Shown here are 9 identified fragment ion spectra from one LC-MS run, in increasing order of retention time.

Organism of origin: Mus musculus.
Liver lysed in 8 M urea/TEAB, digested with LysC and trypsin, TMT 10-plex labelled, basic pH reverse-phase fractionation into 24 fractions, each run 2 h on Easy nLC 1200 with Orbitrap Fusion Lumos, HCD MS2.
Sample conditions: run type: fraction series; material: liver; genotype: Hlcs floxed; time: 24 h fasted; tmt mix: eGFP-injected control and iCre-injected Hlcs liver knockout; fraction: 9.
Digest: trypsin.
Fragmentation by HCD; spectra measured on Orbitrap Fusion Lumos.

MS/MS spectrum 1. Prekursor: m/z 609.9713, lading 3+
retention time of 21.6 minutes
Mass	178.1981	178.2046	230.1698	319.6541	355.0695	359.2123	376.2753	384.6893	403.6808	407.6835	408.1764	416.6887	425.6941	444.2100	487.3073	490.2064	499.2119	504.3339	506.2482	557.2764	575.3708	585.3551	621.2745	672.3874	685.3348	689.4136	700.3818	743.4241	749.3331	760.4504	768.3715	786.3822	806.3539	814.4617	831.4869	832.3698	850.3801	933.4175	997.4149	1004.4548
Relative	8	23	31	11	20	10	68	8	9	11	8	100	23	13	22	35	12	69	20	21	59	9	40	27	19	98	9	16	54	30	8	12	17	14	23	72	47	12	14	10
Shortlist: {"[TMT6plex]-EM[Oxidation]DQTM[Oxidation]AANAQK[TMT6plex]": 0.99}
Chemical formula: C68[13C]8H128N18[15N]2O27S2
Monoisotopic mass: 1826.8908 Da
Precursor error: +0.7 ppm
Share of listed intensity explained: 71%
Bonds covered: 11 of 11
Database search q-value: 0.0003
Fragment assignments:
230.17 intact tag
359.21 b(1)+
376.28 y(1)+
487.31 y(2)-NH3+
504.33 y(2)+
506.25 b(2)+
557.28 b(3)-CH4SO+
575.37 y(3)+
621.27 b(3)+
672.39 y(4)-NH3+
685.33 b(4)-CH4SO+
689.41 y(4)+
743.42 y(5)-NH3+
749.33 b(4)+
760.45 y(5)+
786.38 b(5)-CH4SO+
814.46 y(6)-NH3+
831.49 y(6)+
832.37 b(5)-H2O+
850.38 b(5)+
933.42 b(6)-CH4SO+
997.41 b(6)+
1004.45 b(7)-CH4SO+

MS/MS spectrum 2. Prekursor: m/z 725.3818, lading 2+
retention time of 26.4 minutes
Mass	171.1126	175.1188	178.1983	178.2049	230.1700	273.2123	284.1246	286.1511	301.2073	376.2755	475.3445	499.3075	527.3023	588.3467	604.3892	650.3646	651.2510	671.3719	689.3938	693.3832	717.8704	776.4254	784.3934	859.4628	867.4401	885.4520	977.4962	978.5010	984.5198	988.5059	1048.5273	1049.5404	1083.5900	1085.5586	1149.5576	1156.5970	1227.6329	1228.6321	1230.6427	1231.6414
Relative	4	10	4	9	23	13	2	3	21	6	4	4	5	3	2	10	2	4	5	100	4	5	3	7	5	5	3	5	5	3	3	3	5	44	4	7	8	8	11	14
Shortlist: {"[TMT6plex]-APEM[Oxidation]STSVVQR": 0.99}
Chemical formula: C57[13C]4H105N16[15N]O21S
Monoisotopic mass: 1448.7496 Da
Precursor error: -0.4 ppm
Share of listed intensity explained: 69%
Bonds covered: 7 of 10
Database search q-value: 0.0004
Fragment assignments:
175.12 y(1)+
230.17 intact tag
273.21 a(1)+
286.15 y(2)-NH3+
301.21 b(1)+
499.31 a(3)+
527.30 b(3)+
588.35 y(5)+
689.39 y(6)+
693.38 precursor-CH4SO++
776.43 y(7)+
859.46 y(8)-CH4SO+
885.45 b(7)-CH4SO+
984.52 b(8)-CH4SO+
988.51 y(9)-CH4SO+
1048.53 b(8)+
1083.59 b(9)-CH4SO+
1085.56 y(10)-CH4SO+
1149.56 y(10)+

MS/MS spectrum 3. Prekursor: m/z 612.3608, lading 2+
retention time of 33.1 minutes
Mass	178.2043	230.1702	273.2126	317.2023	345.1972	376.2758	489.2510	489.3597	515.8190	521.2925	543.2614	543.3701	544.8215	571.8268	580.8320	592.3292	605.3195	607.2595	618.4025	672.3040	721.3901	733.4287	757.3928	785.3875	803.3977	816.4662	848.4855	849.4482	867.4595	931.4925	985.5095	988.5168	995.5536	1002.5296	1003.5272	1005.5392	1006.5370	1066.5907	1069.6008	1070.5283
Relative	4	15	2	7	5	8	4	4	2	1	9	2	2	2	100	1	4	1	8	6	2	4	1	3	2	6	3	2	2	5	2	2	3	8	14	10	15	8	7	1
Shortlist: {"[TMT6plex]-FGSAQQK[TMT6plex]": 0.90}
Chemical formula: C49[13C]8H92N12[15N]2O15
Monoisotopic mass: 1222.7076 Da
Precursor error: -0.4 ppm
Share of listed intensity explained: 9%
Bonds covered: 3 of 6
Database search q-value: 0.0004
Fragment assignments:
230.17 intact tag
376.28 y(1)+
521.29 b(3)+
592.33 b(4)+

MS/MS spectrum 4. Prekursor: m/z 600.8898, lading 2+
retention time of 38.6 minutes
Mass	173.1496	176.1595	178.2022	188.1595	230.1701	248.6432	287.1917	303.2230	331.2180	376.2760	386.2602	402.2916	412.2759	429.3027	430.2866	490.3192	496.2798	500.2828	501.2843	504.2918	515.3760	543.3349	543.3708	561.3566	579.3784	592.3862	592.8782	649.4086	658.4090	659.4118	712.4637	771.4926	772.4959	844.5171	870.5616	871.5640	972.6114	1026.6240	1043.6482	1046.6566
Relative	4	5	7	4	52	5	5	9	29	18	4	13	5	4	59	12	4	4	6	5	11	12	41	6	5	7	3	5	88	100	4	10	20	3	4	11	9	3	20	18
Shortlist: {"[TMT6plex]-TVIPANK[TMT6plex]": 0.99}
Chemical formula: C49[13C]8H99N11[15N]2O14
Monoisotopic mass: 1199.7644 Da
Precursor error: +0.6 ppm
Share of listed intensity explained: 56%
Bonds covered: 6 of 6
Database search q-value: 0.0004
Fragment assignments:
230.17 intact tag
303.22 a(1)+
331.22 b(1)+
376.28 y(1)+
402.29 a(2)+
412.28 b(2)-H2O+
430.29 b(2)+
490.32 y(2)+
515.38 a(3)+
543.37 b(3)+
561.36 y(3)+
658.41 y(4)+
771.49 y(5)+
870.56 y(6)+

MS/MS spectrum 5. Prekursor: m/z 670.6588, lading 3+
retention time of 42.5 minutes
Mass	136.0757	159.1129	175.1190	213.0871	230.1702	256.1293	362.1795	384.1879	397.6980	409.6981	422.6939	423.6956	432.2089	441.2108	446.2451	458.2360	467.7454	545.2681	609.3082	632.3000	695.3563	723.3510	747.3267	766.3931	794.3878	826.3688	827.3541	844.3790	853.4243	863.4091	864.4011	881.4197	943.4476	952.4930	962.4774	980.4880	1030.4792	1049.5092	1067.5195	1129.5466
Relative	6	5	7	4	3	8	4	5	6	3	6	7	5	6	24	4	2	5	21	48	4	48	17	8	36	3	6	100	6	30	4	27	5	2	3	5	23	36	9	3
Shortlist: {"[TMT6plex]-TDYNASVSVPDSSGPER": 0.99}
Chemical formula: C81[13C]4H133N22[15N]O33
Monoisotopic mass: 2008.9541 Da
Precursor error: +0.2 ppm
Share of listed intensity explained: 93%
Bonds covered: 13 of 16
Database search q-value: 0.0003
Fragment assignments:
136.08 imm Y
175.12 y(1)+
213.09 internal-PD
230.17 intact tag
384.19 y(3)-NH3+
422.69 y(8)++
441.21 y(4)-NH3+
446.25 b(2)+
458.24 y(4)+
545.27 y(5)+
609.31 b(3)+
632.30 y(6)+
695.36 a(4)+
723.35 b(4)+
747.33 y(7)+
766.39 a(5)+
794.39 b(5)+
826.37 y(8)-H2O+
827.35 y(8)-NH3+
844.38 y(8)+
853.42 a(6)+
863.41 b(6)-H2O+
864.40 b(6)-NH3+
881.42 b(6)+
943.45 y(9)+
952.49 a(7)+
962.48 b(7)-H2O+
980.49 b(7)+
1030.48 y(10)+
1049.51 b(8)-H2O+
1067.52 b(8)+
1129.55 y(11)+

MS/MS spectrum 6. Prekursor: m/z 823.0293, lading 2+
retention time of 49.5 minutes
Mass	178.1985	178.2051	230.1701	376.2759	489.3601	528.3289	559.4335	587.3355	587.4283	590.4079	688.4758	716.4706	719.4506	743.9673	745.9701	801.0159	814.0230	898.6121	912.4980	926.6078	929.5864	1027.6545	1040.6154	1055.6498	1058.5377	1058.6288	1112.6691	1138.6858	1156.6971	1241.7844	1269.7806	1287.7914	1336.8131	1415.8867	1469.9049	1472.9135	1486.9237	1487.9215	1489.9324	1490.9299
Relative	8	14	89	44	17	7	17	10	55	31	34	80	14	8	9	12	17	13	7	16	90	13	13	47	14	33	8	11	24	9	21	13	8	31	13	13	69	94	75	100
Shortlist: {"[TMT6plex]-K[TMT6plex]EPLETLK[TMT6plex]": 0.99}
Chemical formula: C67[13C]12H136N13[15N]3O20
Monoisotopic mass: 1644.0430 Da
Precursor error: +0.6 ppm
Share of listed intensity explained: 58%
Bonds covered: 6 of 7
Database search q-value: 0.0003
Fragment assignments:
230.17 intact tag
376.28 y(1)+
489.36 y(2)+
528.33 b(5)++
559.43 a(1)+
587.43 b(1)+
590.41 y(3)+
688.48 a(2)+
716.47 b(2)+
719.45 y(4)+
814.02 precursor-H2O++
898.61 a(4)+
926.61 b(4)+
929.59 y(6)+
1027.65 a(5)+
1040.62 y(7)-H2O+
1055.65 b(5)+
1058.63 y(7)+
1138.69 b(6)-H2O+
1156.70 b(6)+
1241.78 a(7)+
1269.78 b(7)+

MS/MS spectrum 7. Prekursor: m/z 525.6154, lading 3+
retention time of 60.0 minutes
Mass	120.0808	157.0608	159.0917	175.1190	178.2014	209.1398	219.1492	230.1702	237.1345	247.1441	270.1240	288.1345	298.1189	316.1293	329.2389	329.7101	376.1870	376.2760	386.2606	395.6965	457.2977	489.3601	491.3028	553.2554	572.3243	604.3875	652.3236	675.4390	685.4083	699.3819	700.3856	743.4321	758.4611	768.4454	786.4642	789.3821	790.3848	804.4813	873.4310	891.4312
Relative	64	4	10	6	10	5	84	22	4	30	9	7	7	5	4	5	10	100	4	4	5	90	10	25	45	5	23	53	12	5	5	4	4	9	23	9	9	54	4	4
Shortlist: {"[TMT6plex]-VGADLTHVFC[Carbamidomethyl]AR": 0.99}
Chemical formula: C66[13C]4H112N19[15N]O19S
Monoisotopic mass: 1573.8238 Da
Precursor error: +0.4 ppm
Share of listed intensity explained: 29%
Bonds covered: 9 of 11
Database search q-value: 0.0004
Fragment assignments:
120.08 imm F
175.12 y(1)+
230.17 intact tag
329.24 b(1)+
386.26 b(2)+
457.30 b(3)+
553.26 y(4)+
572.32 b(4)+
652.32 y(5)+
685.41 b(5)+
768.45 b(6)-H2O+
789.38 y(6)+

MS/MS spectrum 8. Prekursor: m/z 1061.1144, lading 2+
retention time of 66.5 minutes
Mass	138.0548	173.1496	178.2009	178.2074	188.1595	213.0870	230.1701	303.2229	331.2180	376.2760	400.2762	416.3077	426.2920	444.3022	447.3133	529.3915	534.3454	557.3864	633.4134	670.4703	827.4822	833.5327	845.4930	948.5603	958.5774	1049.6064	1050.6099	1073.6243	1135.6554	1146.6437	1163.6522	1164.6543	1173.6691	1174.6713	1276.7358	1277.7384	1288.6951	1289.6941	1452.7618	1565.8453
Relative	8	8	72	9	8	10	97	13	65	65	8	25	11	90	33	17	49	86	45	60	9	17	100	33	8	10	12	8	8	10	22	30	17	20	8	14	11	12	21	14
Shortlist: {"[TMT6plex]-TIILYDTNLPDVSAK[TMT6plex]": 0.99}
Chemical formula: C91[13C]8H163N19[15N]2O29
Monoisotopic mass: 2120.2135 Da
Precursor error: +0.4 ppm
Share of listed intensity explained: 85%
Bonds covered: 13 of 14
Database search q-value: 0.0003
Fragment assignments:
213.09 internal-PD
230.17 intact tag
303.22 a(1)+
331.22 b(1)+
376.28 y(1)+
416.31 a(2)+
426.29 b(2)-H2O+
444.30 b(2)+
447.31 y(2)+
529.39 a(3)+
534.35 y(3)+
557.39 b(3)+
633.41 y(4)+
670.47 b(4)+
827.48 y(6)-H2O+
833.53 b(5)+
845.49 y(6)+
948.56 b(6)+
958.58 y(7)+
1049.61 b(7)+
1050.61 b(7)+ isotope
1135.66 a(8)+
1163.65 b(8)+
1164.65 b(8)+ isotope
1173.67 y(9)+
1174.67 y(9)+ isotope
1276.74 b(9)+
1288.70 y(10)+
1289.69 y(10)+ isotope

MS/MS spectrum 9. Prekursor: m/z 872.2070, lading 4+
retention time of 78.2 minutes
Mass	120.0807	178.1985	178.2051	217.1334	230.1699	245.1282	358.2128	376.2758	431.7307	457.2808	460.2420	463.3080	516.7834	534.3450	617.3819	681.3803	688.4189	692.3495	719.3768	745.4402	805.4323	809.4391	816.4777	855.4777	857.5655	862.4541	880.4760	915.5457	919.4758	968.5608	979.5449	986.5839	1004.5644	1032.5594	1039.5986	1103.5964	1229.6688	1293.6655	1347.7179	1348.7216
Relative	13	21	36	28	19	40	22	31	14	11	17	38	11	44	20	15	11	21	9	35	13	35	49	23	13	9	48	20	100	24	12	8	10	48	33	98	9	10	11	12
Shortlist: {"[TMT6plex]-VSM[Oxidation]ELGGLAPFIVFDSANVDQAVAGAM[Oxidation]ASK[TMT6plex]": 0.99}
Chemical formula: C148[13C]8H251N35[15N]2O48S2
Monoisotopic mass: 3484.7988 Da
Precursor error: +0.0 ppm
Share of listed intensity explained: 89%
Bonds covered: 15 of 29
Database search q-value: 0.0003
Fragment assignments:
120.08 imm F
217.13 internal-PF-CO
230.17 intact tag
245.13 internal-PF
358.21 internal-PFI
376.28 y(1)+
457.28 internal-PFIV
463.31 y(2)+
534.35 y(3)+
617.38 y(4)-CH4SO+
681.38 y(4)+
688.42 y(5)-CH4SO+
692.35 b(4)+
719.38 internal-PFIVFD
745.44 y(6)-CH4SO+
805.43 b(5)+
809.44 y(6)+
816.48 y(7)-CH4SO+
855.48 b(7)-CH4SO+
862.45 b(6)+
880.48 y(7)+
915.55 y(8)-CH4SO+
919.48 b(7)+
968.56 b(8)-CH4SO+
979.54 y(8)+
986.58 y(9)-CH4SO+
1004.56 a(8)+
1032.56 b(8)+
1039.60 b(9)-CH4SO+
1103.60 b(9)+
1229.67 y(11)-CH4SO+
1293.67 y(11)+
1347.72 b(11)+
1348.72 b(11)+ isotope